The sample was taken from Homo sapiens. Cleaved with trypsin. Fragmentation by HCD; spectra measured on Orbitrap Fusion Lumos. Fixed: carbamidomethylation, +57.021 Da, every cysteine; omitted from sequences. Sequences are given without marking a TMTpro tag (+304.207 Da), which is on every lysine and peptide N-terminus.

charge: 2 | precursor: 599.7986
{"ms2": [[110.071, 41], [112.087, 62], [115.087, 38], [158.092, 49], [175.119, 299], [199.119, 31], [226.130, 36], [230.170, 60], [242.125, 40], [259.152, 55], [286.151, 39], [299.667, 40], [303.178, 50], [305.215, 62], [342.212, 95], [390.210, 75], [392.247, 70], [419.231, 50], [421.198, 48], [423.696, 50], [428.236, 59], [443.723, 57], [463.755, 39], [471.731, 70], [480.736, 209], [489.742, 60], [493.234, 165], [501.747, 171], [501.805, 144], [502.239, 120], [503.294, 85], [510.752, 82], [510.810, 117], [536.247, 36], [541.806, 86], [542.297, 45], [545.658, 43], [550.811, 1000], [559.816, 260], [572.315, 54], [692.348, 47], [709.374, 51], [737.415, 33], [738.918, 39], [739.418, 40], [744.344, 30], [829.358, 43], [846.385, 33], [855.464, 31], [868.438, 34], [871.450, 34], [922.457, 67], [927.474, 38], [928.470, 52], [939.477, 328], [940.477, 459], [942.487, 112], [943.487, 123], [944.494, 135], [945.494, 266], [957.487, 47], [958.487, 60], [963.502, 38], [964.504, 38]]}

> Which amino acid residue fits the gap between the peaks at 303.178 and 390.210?
Peak-to-peak difference 87.032; matches serine (S), residue mass 87.032.

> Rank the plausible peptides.
SHS[+79.9663]LSGAR
Confidence: near certain
Lower-ranked matches: n/a

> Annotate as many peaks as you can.
175.119 -> y1, 303.178 -> y3, 390.210 -> y4, 503.294 -> y5, 392.247 -> b1, 158.092 -> y1-17, 286.151 -> y3-17, 572.315 -> y6-98, 709.374 -> y7-98, 855.464 -> b6-98, 428.236 -> b6-98^2+, 463.755 -> b7-98^2+, 550.811 -> precursor-98^2+, 110.071 -> immonium H, 112.087 -> immonium R-17, 305.215 -> tag ion